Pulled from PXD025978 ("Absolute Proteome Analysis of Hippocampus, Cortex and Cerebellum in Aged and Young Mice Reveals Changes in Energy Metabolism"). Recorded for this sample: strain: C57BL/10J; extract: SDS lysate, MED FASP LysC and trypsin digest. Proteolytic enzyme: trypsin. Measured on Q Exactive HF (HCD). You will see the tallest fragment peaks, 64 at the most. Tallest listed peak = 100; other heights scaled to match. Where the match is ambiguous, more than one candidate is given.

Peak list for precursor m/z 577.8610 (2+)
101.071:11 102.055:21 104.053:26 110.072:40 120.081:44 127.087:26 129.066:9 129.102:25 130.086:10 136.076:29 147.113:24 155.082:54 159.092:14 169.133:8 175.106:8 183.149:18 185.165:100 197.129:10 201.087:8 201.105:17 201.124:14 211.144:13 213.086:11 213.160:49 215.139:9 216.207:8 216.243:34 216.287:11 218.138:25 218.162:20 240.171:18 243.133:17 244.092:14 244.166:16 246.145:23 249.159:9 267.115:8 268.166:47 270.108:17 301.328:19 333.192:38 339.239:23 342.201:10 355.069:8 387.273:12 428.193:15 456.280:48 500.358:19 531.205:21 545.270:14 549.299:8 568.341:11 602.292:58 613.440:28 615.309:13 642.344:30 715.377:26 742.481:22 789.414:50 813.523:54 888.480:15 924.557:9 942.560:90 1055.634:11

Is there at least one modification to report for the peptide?
None to report.

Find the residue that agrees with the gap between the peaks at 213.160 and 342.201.
The gap amounts to 129.041; the matching residue is glutamate (E) at residue mass 129.043.

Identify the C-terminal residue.
R = arginine.

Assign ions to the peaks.
185.17,a2
942.56,y8
813.52,y7
213.16,b2
613.44,y5
742.48,y6
102.06,imm(E)
500.36,y4
387.27,y3
1055.63,y9
342.20,b3
924.56,y8-H2O

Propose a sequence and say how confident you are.
VLEAELLVLR
Match confidence: 99%
Could also be: none

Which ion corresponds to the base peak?
The peak at m/z 185.165 comes from a2, that is, the first 2 residues (VL), charge 1+, minus CO.

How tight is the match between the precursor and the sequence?
By calculation the m/z is 577.8608, which means an error of +0.3 ppm.

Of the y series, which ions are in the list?
y3, y4, y5, y6, y7, y8 and y9.